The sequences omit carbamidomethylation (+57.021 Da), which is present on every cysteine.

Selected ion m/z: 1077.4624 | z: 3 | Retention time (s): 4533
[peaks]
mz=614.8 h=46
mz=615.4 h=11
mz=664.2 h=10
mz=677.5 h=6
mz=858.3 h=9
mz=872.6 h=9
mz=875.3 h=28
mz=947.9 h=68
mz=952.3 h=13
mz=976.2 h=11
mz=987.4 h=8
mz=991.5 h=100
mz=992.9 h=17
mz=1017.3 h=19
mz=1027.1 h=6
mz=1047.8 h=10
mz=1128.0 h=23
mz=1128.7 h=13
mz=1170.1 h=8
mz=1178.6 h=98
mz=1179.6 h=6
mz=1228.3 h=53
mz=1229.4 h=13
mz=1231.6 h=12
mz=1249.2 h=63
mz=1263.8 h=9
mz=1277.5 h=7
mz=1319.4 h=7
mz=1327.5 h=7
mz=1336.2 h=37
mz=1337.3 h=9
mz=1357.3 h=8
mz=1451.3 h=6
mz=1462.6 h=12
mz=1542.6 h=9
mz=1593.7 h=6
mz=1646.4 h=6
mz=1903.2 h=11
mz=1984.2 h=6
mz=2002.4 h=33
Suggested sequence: NVDDTCAVTCLSPCYFVPNPN[Deamidated]GACPICK (0.80)
Fragment annotation:
614.8	y11++
664.2	y12++
858.3	b8-NH3
875.3	b8
947.9	y16++
952.3	b16++
976.2	b9
991.5	y17++
992.9	b17-H2O++
1017.3	y9
1047.8	y18++
1128.0	y19++
1178.6	y20++
1228.3	y11
1229.4	y11 M+1
1249.2	b11
1263.8	y22++
1277.5	b23++
1319.4	b12-NH3
1327.5	y12
1336.2	b12
1337.3	b12 M+1
1357.3	b24++
1451.3	y25++
1462.6	b26++
1542.6	b27++
1593.7	b14
2002.4	b17

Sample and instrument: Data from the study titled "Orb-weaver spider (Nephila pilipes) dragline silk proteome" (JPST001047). Sample: Nephila pilipes. Sample details: material: dragline silk. Digestion was done with trypsin. Run on LTQ Orbitrap. Fragment m/z values are accurate only to about 0.5.